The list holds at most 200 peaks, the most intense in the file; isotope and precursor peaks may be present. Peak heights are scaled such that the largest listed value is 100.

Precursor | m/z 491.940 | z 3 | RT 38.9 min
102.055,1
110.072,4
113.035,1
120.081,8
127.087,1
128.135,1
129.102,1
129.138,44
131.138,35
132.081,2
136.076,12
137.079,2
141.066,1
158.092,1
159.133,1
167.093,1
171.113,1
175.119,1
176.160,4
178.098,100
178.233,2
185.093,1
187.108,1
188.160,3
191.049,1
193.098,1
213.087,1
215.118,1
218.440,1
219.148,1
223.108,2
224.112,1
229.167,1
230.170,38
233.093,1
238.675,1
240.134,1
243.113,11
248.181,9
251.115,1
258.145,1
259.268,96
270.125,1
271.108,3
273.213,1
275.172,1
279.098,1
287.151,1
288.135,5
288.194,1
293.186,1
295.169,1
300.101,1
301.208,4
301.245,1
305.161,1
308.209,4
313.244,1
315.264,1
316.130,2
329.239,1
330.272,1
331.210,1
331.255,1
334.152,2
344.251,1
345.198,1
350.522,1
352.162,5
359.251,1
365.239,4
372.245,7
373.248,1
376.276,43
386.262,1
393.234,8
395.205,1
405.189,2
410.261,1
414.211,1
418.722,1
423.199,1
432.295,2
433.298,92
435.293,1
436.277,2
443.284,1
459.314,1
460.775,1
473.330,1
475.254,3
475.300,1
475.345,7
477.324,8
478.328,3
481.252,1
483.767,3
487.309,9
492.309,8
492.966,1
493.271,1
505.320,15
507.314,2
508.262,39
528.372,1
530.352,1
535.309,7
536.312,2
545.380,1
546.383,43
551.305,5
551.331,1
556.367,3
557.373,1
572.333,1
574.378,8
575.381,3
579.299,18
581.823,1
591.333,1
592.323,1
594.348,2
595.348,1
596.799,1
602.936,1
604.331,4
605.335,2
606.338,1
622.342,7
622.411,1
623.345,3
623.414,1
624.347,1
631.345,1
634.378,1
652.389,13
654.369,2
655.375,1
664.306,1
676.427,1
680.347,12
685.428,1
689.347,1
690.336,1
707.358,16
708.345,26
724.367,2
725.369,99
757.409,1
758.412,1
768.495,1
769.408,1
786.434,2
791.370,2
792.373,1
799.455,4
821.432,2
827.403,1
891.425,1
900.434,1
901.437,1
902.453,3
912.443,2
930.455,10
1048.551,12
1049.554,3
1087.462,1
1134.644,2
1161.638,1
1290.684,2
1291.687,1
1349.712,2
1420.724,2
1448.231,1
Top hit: (tmt)-AAYSYDPTK(tmt)
Confidence: probable, 90%
Mods: a TMT 6/10/11-plex tag on the N-terminus and a TMT 6/10/11-plex tag on K9
Elemental formula: C62[13C]8H106N12[15N]2O20
Share of listed intensity explained: 24%
Cleavages seen: 7 of 8
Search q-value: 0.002
From protein: Arginine decarboxylase (speA, P21885)
Position in protein: 316-324
Taxon: Bacillus subtilis
Observed mass: 1472.798 Da
Stretches of unproven order: Y5-D6
Identified fragments: 376.276 y1+; 477.324 y2+; 574.378 y3+; 301.208 b1+; 372.245 b2+; 535.309 b3+; 622.342 b4+; 900.434 b6+; 359.251 y1-NH3+; 459.314 y2-H2O+; 556.367 y3-H2O+; 604.331 b4-H2O+; 273.213 a1+; 344.251 a2+; 507.314 a3+; 594.348 a4+; 136.076 imm Y; 230.170 tag ion; 128.135 reporter ion; 129.138 reporter ion; 131.138 reporter ion; 137.079 imm Y 13C; 373.248 b2+ 13C; 478.328 y2+ 13C; 536.312 b3+ 13C; 557.373 y3-H2O+ 13C; 575.381 y3+ 13C; 595.348 a4+ 13C; 605.335 b4-H2O+ 13C; 606.338 b4-H2O+ 13C2; 623.345 b4+ 13C; 624.347 b4+ 13C2; 901.437 b6+ 13C

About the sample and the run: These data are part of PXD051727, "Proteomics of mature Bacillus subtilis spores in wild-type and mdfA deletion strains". The sample material stems from Bacillus subtilis PY79. The sample: strain: PY79; material: mature spores; extract: high pH reversed-phase peptide fraction; fraction: 3. Enzyme used for proteolysis: trypsin. The data come from Orbitrap Fusion.